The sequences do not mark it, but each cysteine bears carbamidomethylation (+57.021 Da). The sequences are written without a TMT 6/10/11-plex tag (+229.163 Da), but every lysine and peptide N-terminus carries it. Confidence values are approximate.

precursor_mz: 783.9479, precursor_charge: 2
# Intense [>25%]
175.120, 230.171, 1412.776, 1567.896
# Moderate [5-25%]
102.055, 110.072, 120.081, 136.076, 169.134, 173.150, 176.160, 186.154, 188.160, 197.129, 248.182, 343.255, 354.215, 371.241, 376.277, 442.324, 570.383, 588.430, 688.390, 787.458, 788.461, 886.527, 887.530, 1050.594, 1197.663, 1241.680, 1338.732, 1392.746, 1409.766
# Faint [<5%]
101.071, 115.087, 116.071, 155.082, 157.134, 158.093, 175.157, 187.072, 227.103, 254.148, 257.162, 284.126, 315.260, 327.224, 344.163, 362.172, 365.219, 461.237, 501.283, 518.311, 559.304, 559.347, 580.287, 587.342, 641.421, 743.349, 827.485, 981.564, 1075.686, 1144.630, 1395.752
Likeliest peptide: PPYTVVYFPVR
Confidence: near certain
Also possible: none found
Molecular formula: C75[13C]4H116N15[15N]O17
Precursor error: +0.2 ppm
Matched intensity: 41%
Cleavages seen: 8 of 10
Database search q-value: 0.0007
From protein: Glutathione S-transferase P (GSTP1, P09211)
Species: Homo sapiens
Precursor neutral mass: 1565.881 Da
Order taken from the database: P2-Y3, P9-V10
Ions assigned:
| m/z | ion |
|---|---|
| 175.120 | y1 |
| 371.241 | y3 |
| 518.311 | y4 |
| 327.224 | b1 |
| 587.342 | b3 |
| 688.390 | b4 |
| 787.458 | b5 |
| 886.527 | b6 |
| 158.093 | y1-NH3 |
| 257.162 | y2-NH3 |
| 354.215 | y3-NH3 |
| 501.283 | y4-NH3 |
| 559.347 | a3 |
| 344.163 | int(PYT-H2O) |
| 362.172 | int(PYT) |
| 120.081 | imm. F |
| 136.076 | imm. Y |
| 230.171 | whole tag |

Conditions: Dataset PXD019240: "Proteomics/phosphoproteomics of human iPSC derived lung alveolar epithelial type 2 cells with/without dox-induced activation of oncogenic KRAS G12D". The sample analysed here came from Homo sapiens. Experimental condition: strain: iPSC line with NKX2-1 GFP and SFTPC tdTomato reporters; material: iPSC-derived alveolar epithelial type 2 cells; genotype: doxycycline-inducible KRAS G12D in AAVS1; extract: whole proteome; tmt mix: doxycycline vs vehicle. Protease for the digest: trypsin. The instrument used was Q Exactive HF-X. Peaks come from MaxQuant's processed lists, in which most multiply charged fragments are given as 1+.